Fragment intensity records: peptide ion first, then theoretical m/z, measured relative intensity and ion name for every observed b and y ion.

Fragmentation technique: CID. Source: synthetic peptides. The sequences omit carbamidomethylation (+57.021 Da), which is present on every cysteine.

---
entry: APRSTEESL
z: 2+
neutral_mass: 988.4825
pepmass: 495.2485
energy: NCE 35
peak_mz: [169.097, 219.134, 257.143, 321.664, 325.198, 348.177, 386.185, 412.230, 429.701, 459.730, 477.219, 513.278, 578.267, 642.321, 665.299, 771.363, 821.400, 858.395, 918.453]
rel: [1, 43, 1, 3, 7, 6, 12, 19, 100, 9, 30, 6, 1, 34, 3, 88, 3, 39, 1]
ion: ["b_2", "y_2", "b_5 2+", "b_6 2+", "b_3", "y_3", "b_7 2+", "b_4", "b_8 2+", "y_8 2+", "y_4", "b_5", "y_5", "b_6", "y_6", "b_7", "y_7", "b_8", "y_8"]

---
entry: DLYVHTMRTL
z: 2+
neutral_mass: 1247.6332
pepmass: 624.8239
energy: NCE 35
peak_mz: [229.118, 233.150, 311.173, 365.182, 379.703, 389.251, 392.182, 429.237, 491.250, 508.753, 510.768, 520.291, 559.277, 567.310, 621.339, 628.309, 729.357, 758.398, 857.466, 860.397, 1016.498, 1020.530, 1117.546, 1133.614]
rel: [10, 2, 1, 7, 24, 13, 40, 11, 11, 21, 33, 17, 29, 45, 1, 1, 10, 100, 36, 2, 3, 9, 1, 1]
ion: ["b_2", "y_2", "y_5 2+", "b_6 2+", "y_6 2+", "y_3", "b_3", "y_7 2+", "b_4", "b_8 2+", "y_8 2+", "y_4", "b_9 2+", "y_9 2+", "y_5", "b_5", "b_6", "y_6", "y_7", "b_7", "b_8", "y_8", "b_9", "y_9"]

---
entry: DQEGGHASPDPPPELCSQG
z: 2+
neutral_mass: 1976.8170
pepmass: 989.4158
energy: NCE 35
peak_mz: [291.130, 373.135, 430.157, 440.183, 451.161, 487.178, 546.223, 564.245, 594.749, 624.237, 643.276, 693.287, 695.274, 707.797, 746.330, 764.339, 782.306, 790.340, 803.352, 844.354, 867.873, 879.359, 887.393, 931.902, 951.900, 984.445, 994.386, 1091.439, 1099.472, 1188.492, 1196.525, 1283.557, 1285.544, 1354.594, 1414.587, 1491.653, 1527.671, 1548.675, 1605.696, 1687.702, 1734.739, 1774.734]
rel: [3, 1, 1, 1, 12, 1, 2, 12, 1, 22, 2, 2, 43, 1, 5, 32, 100, 73, 13, 23, 13, 17, 94, 18, 59, 5, 35, 24, 5, 13, 61, 10, 3, 5, 18, 2, 29, 2, 4, 7, 1, 4]
ion: ["y_3", "b_3", "b_4", "b_9 2+", "y_4", "b_5", "b_11 2+", "y_5", "b_12 2+", "b_6", "b_13 2+", "y_6", "b_7", "b_14 2+", "y_14 2+", "b_15 2+", "b_8", "y_7", "y_16 2+", "b_16 2+", "y_17 2+", "b_9", "y_8", "y_18 2+", "b_18 2+", "y_9", "b_10", "b_11", "y_10", "b_12", "y_11", "y_12", "b_13", "y_13", "b_14", "y_14", "b_15", "y_15", "y_16", "b_16", "y_17", "b_17"]

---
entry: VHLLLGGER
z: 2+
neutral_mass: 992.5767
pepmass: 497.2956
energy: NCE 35
peak_mz: [175.119, 237.135, 304.162, 322.690, 350.219, 361.183, 379.232, 418.204, 447.761, 463.303, 531.289, 576.387, 633.408, 644.373, 690.430, 757.457, 819.472, 894.516]
rel: [3, 44, 1, 1, 36, 4, 13, 27, 39, 13, 23, 18, 3, 43, 1, 100, 3, 1]
ion: ["y_1", "b_2", "y_2", "y_6 2+", "b_3", "y_3", "y_7 2+", "y_4", "y_8 2+", "b_4", "y_5", "b_5", "b_6", "y_6", "b_7", "y_7", "b_8", "y_8"]

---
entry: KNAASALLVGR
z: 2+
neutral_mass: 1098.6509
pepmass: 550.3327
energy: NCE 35
peak_mz: [175.119, 232.140, 243.145, 272.148, 279.192, 314.182, 328.690, 331.209, 358.227, 385.219, 385.232, 429.264, 444.293, 463.277, 472.251, 486.285, 543.289, 557.377, 628.414, 656.373, 715.446, 769.457, 786.483, 857.520, 868.525, 925.547, 971.563]
rel: [2, 7, 5, 1, 2, 4, 1, 9, 1, 5, 5, 1, 16, 1, 2, 2, 4, 13, 21, 5, 50, 5, 35, 49, 7, 2, 100]
ion: ["y_1", "y_2", "b_2", "b_6 2+", "y_5 2+", "b_3", "b_7 2+", "y_3", "y_7 2+", "b_4", "b_8 2+", "y_9 2+", "y_4", "b_10 2+", "b_5", "y_10 2+", "b_6", "y_5", "y_6", "b_7", "y_7", "b_8", "y_8", "y_9", "b_9", "b_10", "y_10"]

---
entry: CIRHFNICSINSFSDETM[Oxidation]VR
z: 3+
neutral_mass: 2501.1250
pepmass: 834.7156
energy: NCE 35
peak_mz: [274.122, 274.187, 284.145, 326.160, 357.679, 383.674, 414.700, 421.223, 427.190, 430.223, 471.242, 500.724, 522.270, 544.240, 551.258, 567.282, 594.774, 601.261, 651.313, 651.316, 701.319, 708.337, 714.350, 751.853, 766.340, 781.335, 828.393, 837.877, 853.372, 868.903, 894.898, 926.417, 941.477, 990.938, 1000.440, 1036.962, 1041.462, 1087.472, 1101.508, 1114.980, 1115.012, 1171.554, 1188.540, 1201.515, 1301.624, 1314.599, 1401.631, 1415.667, 1502.699, 1561.662, 1674.746, 1788.789]
rel: [3, 3, 3, 1, 7, 3, 12, 7, 3, 7, 16, 5, 19, 5, 39, 10, 39, 5, 74, 74, 8, 100, 21, 89, 61, 15, 8, 1, 80, 7, 3, 28, 20, 12, 47, 6, 11, 46, 9, 9, 9, 6, 5, 64, 10, 9, 10, 1, 1, 6, 1, 1]
ion: ["b_2", "y_2", "b_4 2+", "y_5 2+", "b_5 2+", "y_6 2+", "b_6 2+", "y_3", "y_7 2+", "b_3", "b_7 2+", "y_8 2+", "y_4", "y_9 2+", "b_8 2+", "b_4", "b_9 2+", "y_10 2+", "y_5", "b_10 2+", "y_12 2+", "b_11 2+", "b_5", "b_12 2+", "y_6", "y_13 2+", "b_6", "y_14 2+", "y_7", "b_14 2+", "y_15 2+", "b_15 2+", "b_7", "b_16 2+", "y_8", "y_17 2+", "b_17 2+", "y_9", "b_8", "b_18 2+", "y_18 2+", "y_19 2+", "b_9", "y_10", "b_10", "y_11", "y_12", "b_11", "b_12", "y_13", "y_14", "y_15"]

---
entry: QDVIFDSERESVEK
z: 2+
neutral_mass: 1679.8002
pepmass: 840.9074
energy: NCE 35
peak_mz: [244.093, 276.155, 343.161, 375.224, 456.245, 462.256, 482.241, 539.754, 591.298, 603.314, 613.288, 653.799, 669.830, 703.333, 718.341, 719.365, 747.400, 767.855, 776.878, 805.373, 876.442, 934.415, 963.474, 1078.501, 1090.516, 1219.559, 1225.570, 1306.591, 1338.654, 1405.659, 1437.722, 1534.702, 1552.749]
rel: [2, 5, 12, 3, 5, 10, 9, 1, 3, 2, 8, 2, 7, 1, 10, 100, 16, 19, 12, 5, 4, 2, 42, 16, 2, 8, 27, 4, 11, 12, 3, 8, 2]
ion: ["b_2", "y_2", "b_3", "y_3", "b_4", "y_4", "y_8 2+", "y_9 2+", "y_5", "b_5", "y_10 2+", "b_11 2+", "y_11 2+", "b_12 2+", "b_6", "y_12 2+", "y_6", "b_13 2+", "y_13 2+", "b_7", "y_7", "b_8", "y_8", "y_9", "b_9", "b_10", "y_10", "b_11", "y_11", "b_12", "y_12", "b_13", "y_13"]

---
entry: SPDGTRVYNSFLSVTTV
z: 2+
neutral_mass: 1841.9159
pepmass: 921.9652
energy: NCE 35
peak_mz: [300.119, 320.182, 357.140, 419.250, 458.188, 495.736, 506.282, 539.252, 612.786, 614.289, 619.366, 669.328, 693.375, 712.844, 713.358, 762.378, 766.435, 772.409, 853.467, 876.421, 878.449, 967.509, 990.464, 1077.496, 1130.573, 1224.564, 1229.641, 1337.648, 1385.742, 1424.680, 1486.790, 1523.749, 1543.812, 1624.797]
rel: [2, 14, 3, 4, 3, 3, 16, 4, 8, 26, 11, 64, 3, 10, 41, 27, 10, 9, 10, 35, 7, 7, 32, 21, 9, 45, 3, 100, 3, 31, 1, 71, 4, 15]
ion: ["b_3", "y_3", "b_4", "y_4", "b_5", "b_9 2+", "y_5", "b_10 2+", "b_11 2+", "b_6", "y_6", "b_12 2+", "y_12 2+", "b_13 2+", "b_7", "b_14 2+", "y_7", "y_14 2+", "y_8", "b_8", "y_16 2+", "y_9", "b_9", "b_10", "y_10", "b_11", "y_11", "b_12", "y_12", "b_13", "y_13", "b_14", "y_14", "b_15"]

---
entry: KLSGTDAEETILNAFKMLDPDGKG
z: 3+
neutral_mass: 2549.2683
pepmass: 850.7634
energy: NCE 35
peak_mz: [242.186, 244.147, 261.156, 329.218, 337.179, 351.177, 376.183, 386.240, 401.701, 416.697, 466.222, 473.235, 480.745, 487.287, 554.279, 573.288, 588.262, 602.314, 646.819, 673.352, 701.346, 703.361, 722.370, 802.394, 810.427, 832.387, 874.948, 925.472, 931.437, 939.469, 960.482, 974.988, 982.014, 1032.484, 1032.501, 1083.025, 1107.550, 1111.536, 1145.567, 1145.568, 1155.052, 1174.078, 1178.587, 1258.652, 1292.630, 1372.695, 1405.714, 1443.733, 1518.798, 1590.801, 1619.846, 1718.896, 1748.889, 1963.021]
rel: [1, 1, 11, 2, 1, 1, 2, 1, 2, 1, 1, 100, 2, 3, 3, 3, 12, 10, 4, 6, 8, 7, 19, 10, 8, 19, 5, 16, 8, 4, 11, 9, 12, 27, 27, 2, 9, 11, 65, 65, 62, 3, 5, 8, 8, 5, 6, 5, 1, 5, 1, 1, 1, 1]
ion: ["b_2", "b_5 2+", "y_3", "b_3", "b_7 2+", "y_7 2+", "y_4", "b_4", "b_8 2+", "y_8 2+", "b_9 2+", "y_5", "y_9 2+", "b_5", "y_10 2+", "b_11 2+", "y_6", "b_6", "y_12 2+", "b_7", "y_7", "y_13 2+", "b_14 2+", "b_8", "y_15 2+", "y_8", "y_16 2+", "b_17 2+", "b_9", "y_17 2+", "y_9", "y_18 2+", "b_18 2+", "b_10", "y_19 2+", "y_20 2+", "y_10", "y_21 2+", "b_21 2+", "b_11", "y_22 2+", "b_22 2+", "y_11", "b_12", "y_12", "b_13", "y_13", "b_14", "y_14", "b_15", "y_15", "b_16", "y_16", "b_18"]

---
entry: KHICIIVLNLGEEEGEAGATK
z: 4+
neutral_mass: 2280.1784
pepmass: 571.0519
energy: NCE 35
peak_mz: [218.125, 224.132, 248.160, 266.161, 270.142, 288.653, 288.842, 317.164, 319.198, 326.537, 326.684, 364.551, 376.219, 379.245, 381.685, 383.226, 402.246, 421.253, 432.760, 446.206, 447.256, 464.267, 489.302, 507.282, 510.728, 539.238, 539.276, 546.323, 550.296, 576.299, 595.780, 602.865, 612.317, 631.376, 633.320, 635.996, 652.360, 695.897, 709.344, 758.878, 760.419, 762.363, 765.444, 815.420, 824.940, 853.451, 864.512, 871.962, 891.405, 917.972, 951.977, 977.596, 982.001, 1008.520, 1017.520, 1020.448, 1077.469, 1091.639, 1261.745]
rel: [1, 1, 12, 1, 1, 1, 1, 6, 7, 1, 1, 1, 31, 1, 7, 16, 7, 21, 27, 14, 29, 25, 20, 33, 5, 10, 10, 33, 57, 1, 4, 31, 23, 63, 96, 31, 5, 100, 4, 3, 69, 35, 3, 1, 20, 6, 3, 1, 12, 16, 1, 1, 9, 1, 4, 3, 1, 1, 1]
ion: ["b_5 3+", "y_5 2+", "y_2", "b_2", "b_4 2+", "y_6 2+", "b_7 3+", "y_7 2+", "y_3", "b_8 3+", "b_5 2+", "b_9 3+", "y_4", "b_3", "y_8 2+", "b_6 2+", "b_10 3+", "b_11 3+", "b_7 2+", "y_9 2+", "y_5", "b_12 3+", "b_8 2+", "b_13 3+", "y_10 2+", "y_11 2+", "b_4", "b_9 2+", "b_14 3+", "y_6", "y_12 2+", "b_10 2+", "b_16 3+", "b_11 2+", "y_7", "b_17 3+", "b_5", "b_12 2+", "y_14 2+", "y_15 2+", "b_13 2+", "y_8", "b_6", "y_16 2+", "b_14 2+", "b_15 2+", "b_7", "y_17 2+", "y_9", "b_16 2+", "y_18 2+", "b_8", "b_18 2+", "y_19 2+", "b_19 2+", "y_10", "y_11", "b_9", "b_11"]

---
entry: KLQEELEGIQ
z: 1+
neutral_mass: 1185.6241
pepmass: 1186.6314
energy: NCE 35
peak_mz: [370.245, 446.225, 499.287, 559.309, 628.330, 688.351, 741.414, 817.394, 870.457, 927.478, 945.452, 1040.562, 1058.536]
rel: [1, 1, 1, 1, 3, 1, 8, 1, 24, 12, 1, 100, 1]
ion: ["b_3", "y_4", "b_4", "y_5", "b_5", "y_6", "b_6", "y_7", "b_7", "b_8", "y_8", "b_9", "y_9"]

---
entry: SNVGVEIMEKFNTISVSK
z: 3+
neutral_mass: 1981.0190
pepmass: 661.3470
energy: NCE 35
peak_mz: [202.082, 234.145, 267.168, 301.151, 333.213, 358.172, 374.714, 420.245, 448.248, 457.241, 512.295, 533.329, 544.276, 576.817, 586.283, 617.810, 634.377, 642.337, 674.832, 698.879, 699.367, 725.356, 748.420, 763.400, 781.898, 812.934, 825.414, 830.408, 841.445, 890.979, 895.488, 918.464, 959.450, 1023.583, 1087.545, 1152.626, 1234.614, 1283.666, 1348.657, 1449.704]
rel: [7, 1, 1, 7, 1, 1, 1, 3, 1, 4, 2, 3, 1, 3, 2, 2, 4, 9, 1, 5, 7, 1, 4, 38, 2, 14, 1, 1, 100, 45, 3, 1, 1, 1, 1, 1, 1, 1, 1, 1]
ion: ["b_2", "y_2", "y_5 2+", "b_3", "y_3", "b_4", "y_7 2+", "y_4", "y_8 2+", "b_5", "y_9 2+", "y_5", "b_10 2+", "y_10 2+", "b_6", "b_11 2+", "y_6", "y_11 2+", "b_12 2+", "y_12 2+", "b_7", "b_13 2+", "y_7", "y_13 2+", "b_14 2+", "y_14 2+", "b_15 2+", "b_8", "y_15 2+", "y_16 2+", "y_8", "b_17 2+", "b_9", "y_9", "b_10", "y_10", "b_11", "y_11", "b_12", "b_13"]